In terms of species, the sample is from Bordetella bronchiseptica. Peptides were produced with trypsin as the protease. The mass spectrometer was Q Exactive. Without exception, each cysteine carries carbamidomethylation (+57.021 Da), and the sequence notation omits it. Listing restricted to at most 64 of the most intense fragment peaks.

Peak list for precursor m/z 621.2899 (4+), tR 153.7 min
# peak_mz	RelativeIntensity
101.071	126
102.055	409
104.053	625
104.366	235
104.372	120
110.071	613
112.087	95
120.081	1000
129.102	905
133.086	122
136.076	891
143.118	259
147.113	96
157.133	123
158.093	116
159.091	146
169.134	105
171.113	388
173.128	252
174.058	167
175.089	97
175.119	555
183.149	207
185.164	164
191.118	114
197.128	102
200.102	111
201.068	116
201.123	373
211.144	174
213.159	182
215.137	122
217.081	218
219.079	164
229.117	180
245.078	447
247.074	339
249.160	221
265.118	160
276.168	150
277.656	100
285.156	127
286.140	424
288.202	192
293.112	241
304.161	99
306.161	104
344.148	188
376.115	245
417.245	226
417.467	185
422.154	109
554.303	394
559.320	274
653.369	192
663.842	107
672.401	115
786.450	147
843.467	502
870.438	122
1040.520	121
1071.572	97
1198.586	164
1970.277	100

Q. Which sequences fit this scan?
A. MDEVIYEEFKGTGNSEVHLER (very likely, 90%)

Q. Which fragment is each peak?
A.
102.06	Imm-E
104.05	Imm-M
110.07	Imm-H
112.09	Imm-R-NH3
120.08	Imm-F
136.08	Imm-Y
158.09	y1-NH3
175.12	y1
219.08	a2
247.07	b2
277.66	y4^2
304.16	y2
376.12	b3
417.25	y3
422.15	int YEE
554.30	y4
653.37	y5
663.84	y12^2
1040.52	y9
1198.59	y11

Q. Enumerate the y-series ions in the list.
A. y1, y2, y3, y4, y5, y9, y11 and y12.

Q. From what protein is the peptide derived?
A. Transcription termination factor Rho (rho, A0ABR4RBF0), residues 327 to 347.

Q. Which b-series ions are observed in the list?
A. b2 and b3.